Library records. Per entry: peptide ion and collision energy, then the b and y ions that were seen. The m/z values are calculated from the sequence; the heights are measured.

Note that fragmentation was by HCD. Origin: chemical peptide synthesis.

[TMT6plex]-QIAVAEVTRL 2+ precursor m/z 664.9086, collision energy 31
358.229:1.00 b1
471.313:0.59 b2
488.319:0.62 y4
542.350:0.41 b3
599.361:0.87 b9²⁺
617.362:0.08 y5
641.418:0.55 b4
688.399:0.26 y6
712.456:0.30 b5
787.467:0.20 y7
841.498:0.72 b6
858.504:0.66 y8
940.567:0.22 b7
971.588:0.72 y9
1041.614:0.10 b8

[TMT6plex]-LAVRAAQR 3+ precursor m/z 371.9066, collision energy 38
175.119:0.91 y1
303.178:0.15 y2
335.234:0.36 b4²⁺
343.254:0.45 b1
370.753:0.11 b5²⁺
374.215:0.30 y3
386.233:0.19 y7²⁺
406.271:0.21 b6²⁺
414.291:1.00 b2
445.252:0.59 y4
470.301:0.20 b7²⁺
513.360:0.20 b3

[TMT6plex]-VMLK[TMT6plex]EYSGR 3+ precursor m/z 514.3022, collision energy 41
175.119:0.89 y1
232.140:0.18 y2
319.172:0.19 y3
329.239:0.77 b1
460.279:0.74 b2
465.814:0.71 b4²⁺
482.236:0.76 y4
484.772:0.13 y6²⁺
530.335:1.00 b5²⁺
541.314:0.18 y7²⁺
573.363:0.33 b3
606.834:0.64 y8²⁺
611.278:0.28 y5
611.867:0.26 b6²⁺
655.383:0.17 b7²⁺
683.894:0.36 b8²⁺
968.536:0.08 y6
1081.620:0.07 y7
1212.661:0.24 y8

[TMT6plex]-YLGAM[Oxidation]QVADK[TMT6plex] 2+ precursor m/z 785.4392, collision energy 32
376.276:1.00 y1
393.234:0.46 b1
491.303:0.16 y2
506.318:0.23 b2
562.340:0.27 y3
563.339:0.19 b3
589.326:0.02 y9²⁺
634.376:0.19 b4
661.408:0.11 y4
781.412:0.04 b5
789.467:0.10 y5
909.470:0.05 b6
1008.539:0.05 b7
1064.561:0.10 y8
1079.576:0.02 b8
1177.645:0.05 y9
1194.603:0.12 b9

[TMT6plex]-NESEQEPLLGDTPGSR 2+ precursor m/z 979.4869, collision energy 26
175.119:0.05 y1
344.213:0.08 b1
416.225:0.14 y4
473.256:0.19 b2
517.273:1.00 y5
560.288:0.05 b3
632.300:0.02 y6
689.321:0.25 y7
802.405:0.05 y8
817.389:0.10 b5
915.489:0.02 y9
946.432:0.44 b6
1012.542:0.33 y10
1043.484:0.01 b7
1141.585:0.05 y11
1156.568:0.06 b8
1269.652:0.17 b9
1326.674:0.03 b10
1441.701:0.49 b11
1485.718:0.07 y14
1542.749:0.06 b12

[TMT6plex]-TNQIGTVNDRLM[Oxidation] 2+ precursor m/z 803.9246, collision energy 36
166.053:0.19 y1
279.137:0.12 y2
331.218:0.38 b1
435.238:0.35 y3
445.261:0.35 b2
573.319:0.85 b3
664.860:1.00 b10²⁺
686.403:0.65 b4
721.402:0.23 b11²⁺
743.425:0.23 b5
844.473:0.38 b6
921.446:0.15 y8
943.541:0.19 b7
1034.530:0.04 y9
1057.584:0.12 b8
1162.589:0.04 y10
1172.611:0.35 b9
1276.631:0.04 y11

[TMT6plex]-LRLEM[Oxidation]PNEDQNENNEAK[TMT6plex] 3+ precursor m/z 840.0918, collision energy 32
371.245:0.23 b4²⁺
376.276:0.46 y1
444.762:0.23 b5²⁺
447.313:0.92 y2
550.310:0.08 b7²⁺
576.355:0.46 y3
614.831:0.23 b8²⁺
672.345:1.00 b9²⁺
690.398:0.62 y4
736.374:0.23 b10²⁺
741.482:0.15 b4
793.396:0.31 b11²⁺
804.441:0.77 y5
857.917:0.31 b12²⁺
888.517:0.15 b5
914.938:0.23 b13²⁺
933.484:0.31 y6
971.960:0.15 b14²⁺
1036.481:0.15 b15²⁺
1047.527:0.23 y7
1175.585:0.31 y8
1290.612:0.15 y9